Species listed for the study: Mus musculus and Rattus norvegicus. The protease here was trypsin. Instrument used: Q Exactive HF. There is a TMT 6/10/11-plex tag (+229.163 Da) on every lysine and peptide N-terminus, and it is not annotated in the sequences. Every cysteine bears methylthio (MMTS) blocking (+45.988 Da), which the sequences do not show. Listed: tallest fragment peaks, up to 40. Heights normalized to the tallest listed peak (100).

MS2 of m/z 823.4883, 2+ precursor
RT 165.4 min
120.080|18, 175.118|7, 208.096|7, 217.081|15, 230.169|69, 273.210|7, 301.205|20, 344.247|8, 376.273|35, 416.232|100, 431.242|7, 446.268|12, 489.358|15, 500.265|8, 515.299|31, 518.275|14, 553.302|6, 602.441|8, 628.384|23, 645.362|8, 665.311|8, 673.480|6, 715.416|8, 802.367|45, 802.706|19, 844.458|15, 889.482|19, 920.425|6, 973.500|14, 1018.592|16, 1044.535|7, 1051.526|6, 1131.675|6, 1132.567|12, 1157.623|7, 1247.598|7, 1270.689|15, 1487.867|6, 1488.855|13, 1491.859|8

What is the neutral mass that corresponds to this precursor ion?
1644.962 Da [(m/z − 1.00728) × 2].

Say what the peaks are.
376.27 (y(1)) | 489.36 (y(2)) | 602.44 (y(3)) | 673.48 (y(4)) | 1018.59 (y(7)) | 1131.68 (y(8)) | 301.21 (b(1)) | 416.23 (b(2)) | 515.30 (b(3)) | 628.38 (b(4)) | 715.42 (b(5)) | 844.46 (b(6)) | 973.50 (b(7)) | 1044.54 (b(8)) | 1157.62 (b(9)) | 273.21 (a(1)) | 217.08 (internal SE) | 230.17 (whole tag)

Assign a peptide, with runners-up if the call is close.
#1 ADVLSEEAILK (0.99)

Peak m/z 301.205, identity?
m/z 301.205 = b(1); the first residue (A), charge 1+.

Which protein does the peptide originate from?
eIF5-mimic protein 1 (Bzw2, Q91VK1, Mus musculus), residues 370 to 380; number of other genes with the same peptide: 1.

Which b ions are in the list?
b1, b2, b3, b4, b5, b6, b7, b8 and b9.

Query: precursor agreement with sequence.
The mass error is -5.1 ppm, as the calculated m/z is 823.4925.